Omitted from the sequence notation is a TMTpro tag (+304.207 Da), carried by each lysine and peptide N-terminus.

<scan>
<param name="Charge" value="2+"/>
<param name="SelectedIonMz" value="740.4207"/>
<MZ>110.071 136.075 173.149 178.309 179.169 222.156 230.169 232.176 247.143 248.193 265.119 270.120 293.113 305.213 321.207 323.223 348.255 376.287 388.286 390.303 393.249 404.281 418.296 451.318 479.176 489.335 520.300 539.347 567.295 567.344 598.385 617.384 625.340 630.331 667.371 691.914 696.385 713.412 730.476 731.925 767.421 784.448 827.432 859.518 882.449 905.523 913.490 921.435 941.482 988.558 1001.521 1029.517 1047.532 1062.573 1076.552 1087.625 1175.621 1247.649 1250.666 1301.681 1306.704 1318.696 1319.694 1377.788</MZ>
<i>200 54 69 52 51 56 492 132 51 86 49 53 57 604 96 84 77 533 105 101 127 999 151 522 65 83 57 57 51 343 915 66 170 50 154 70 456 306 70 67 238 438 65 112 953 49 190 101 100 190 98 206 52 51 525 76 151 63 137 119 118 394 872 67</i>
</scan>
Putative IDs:
  VYEADFK (prob. 0.99)
Molecular formula: C57[13C]14H108N10[15N]4O19
Calculated monoisotopic mass: 1478.8266 Da
Explained intensity: 58%
Bond coverage: 6 of 6
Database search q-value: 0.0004
Residues whose order the peaks leave open: none
Labelled peaks: 451.318 (y_1+), 598.385 (y_2+), 713.412 (y_3+), 784.448 (y_4+), 913.490 (y_5+), 1076.552 (y_6+), 404.281 (b_1+), 567.344 (b_2+), 696.385 (b_3+), 767.421 (b_4+), 882.449 (b_5+), 1029.517 (b_6+), 376.287 (a_1+), 539.347 (a_2+), 1001.521 (a_6+), 265.119 (YE-CO internal), 293.113 (YE internal), 479.176 (YEAD internal), 136.075 (immonium Y), 305.213 (tag ion)

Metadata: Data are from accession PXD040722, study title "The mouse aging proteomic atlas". Source species: Mus musculus. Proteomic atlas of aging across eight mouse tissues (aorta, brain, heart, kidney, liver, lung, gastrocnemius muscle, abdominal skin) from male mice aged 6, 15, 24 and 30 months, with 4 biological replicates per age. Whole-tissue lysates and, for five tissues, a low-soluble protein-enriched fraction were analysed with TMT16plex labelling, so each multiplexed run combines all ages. Recorded for this sample: strain: C57BL/6J; genotype: wild type; mixed in run: ages 6, 15, 24 and 30 months. Proteins were subjected to digestion with trypsin. Analysis was carried out on Orbitrap Fusion Lumos.